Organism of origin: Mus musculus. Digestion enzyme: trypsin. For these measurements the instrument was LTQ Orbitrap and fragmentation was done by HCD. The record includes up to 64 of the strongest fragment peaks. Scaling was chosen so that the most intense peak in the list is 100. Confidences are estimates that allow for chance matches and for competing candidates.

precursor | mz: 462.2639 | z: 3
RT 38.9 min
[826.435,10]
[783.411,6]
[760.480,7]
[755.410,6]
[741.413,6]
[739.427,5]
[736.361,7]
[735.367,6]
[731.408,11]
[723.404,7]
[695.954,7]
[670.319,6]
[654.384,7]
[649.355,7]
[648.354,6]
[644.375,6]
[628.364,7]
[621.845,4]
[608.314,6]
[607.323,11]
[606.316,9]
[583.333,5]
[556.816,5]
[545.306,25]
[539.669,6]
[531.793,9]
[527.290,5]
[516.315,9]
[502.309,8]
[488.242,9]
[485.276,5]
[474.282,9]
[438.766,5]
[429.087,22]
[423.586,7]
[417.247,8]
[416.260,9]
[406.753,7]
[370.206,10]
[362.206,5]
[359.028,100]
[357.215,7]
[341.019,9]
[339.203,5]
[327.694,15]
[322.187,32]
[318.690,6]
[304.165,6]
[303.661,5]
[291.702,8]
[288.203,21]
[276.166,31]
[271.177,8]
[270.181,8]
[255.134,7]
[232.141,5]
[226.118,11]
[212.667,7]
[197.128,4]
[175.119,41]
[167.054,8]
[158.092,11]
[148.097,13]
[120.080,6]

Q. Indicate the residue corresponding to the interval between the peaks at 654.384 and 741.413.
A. The difference is 87.029, which corresponds to serine (S), residue mass 87.032.

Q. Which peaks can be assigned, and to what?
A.
ion	m/z
y(1)	175.12
y(2)	288.20
y(3)	416.26
y(4)	545.31
y(5)	644.38
y(6)	731.41
b(2)	197.13
b(5)^2	270.18
b(6)	654.38
b(6)^2	327.69
b(7)	741.41
y(1)-NH3	158.09
y(2)-NH3	271.18
y(4)-H2O	527.29
b(6)-H2O^2	318.69
b(7)-H2O	723.40
b(7)-H2O^2	362.21

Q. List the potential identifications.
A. {"[Dimethyl]-APK[Dimethyl]VSDSVEQLR": "90%"}

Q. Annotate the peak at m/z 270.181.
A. Ion b(5)^2 is the peak at m/z 270.181: the first 5 residues (APKVS), charge 2+.